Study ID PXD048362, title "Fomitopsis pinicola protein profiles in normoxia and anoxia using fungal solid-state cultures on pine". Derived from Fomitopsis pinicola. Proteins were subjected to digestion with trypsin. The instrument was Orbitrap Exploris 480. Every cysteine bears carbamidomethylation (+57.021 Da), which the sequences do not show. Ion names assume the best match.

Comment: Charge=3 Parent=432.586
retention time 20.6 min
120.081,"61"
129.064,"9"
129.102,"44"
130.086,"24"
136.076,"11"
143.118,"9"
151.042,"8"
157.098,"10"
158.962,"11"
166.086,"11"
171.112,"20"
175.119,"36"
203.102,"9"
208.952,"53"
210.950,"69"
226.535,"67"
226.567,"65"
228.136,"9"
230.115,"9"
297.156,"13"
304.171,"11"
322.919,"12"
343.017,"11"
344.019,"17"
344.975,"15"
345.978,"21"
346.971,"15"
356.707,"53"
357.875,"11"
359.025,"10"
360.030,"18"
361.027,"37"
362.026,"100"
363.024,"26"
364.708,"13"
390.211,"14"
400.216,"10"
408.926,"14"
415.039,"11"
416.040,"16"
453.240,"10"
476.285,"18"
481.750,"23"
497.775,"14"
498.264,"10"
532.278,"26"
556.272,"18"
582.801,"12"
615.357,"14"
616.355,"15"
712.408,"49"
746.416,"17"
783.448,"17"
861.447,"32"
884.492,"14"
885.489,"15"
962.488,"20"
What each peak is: 175.119 -> y1, 390.211 -> y3, 615.357 -> y5, 712.408 -> y6, 356.707 -> y6^2+, 783.448 -> y7, 884.492 -> y8, 171.112 -> b2, 497.775 -> y9-H2O^2+, 498.264 -> y9-NH3^2+, 143.118 -> a2, 885.489 -> y8 isotope
Best hit: LGLQTAPPKTNR [0.99]
Modified residues: none; Monoisotopic mass: 1294.7357 Da; Intensity explained: 20%; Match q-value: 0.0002; Source protein: 40S ribosomal protein S24 (FOMPIDRAFT_1114147, S8EGT4); Position in protein: 98-109; Neutral mass: 1294.736 Da; Stretches of unproven order: L1-G2, L3-Q4, P8-K9, T10-N11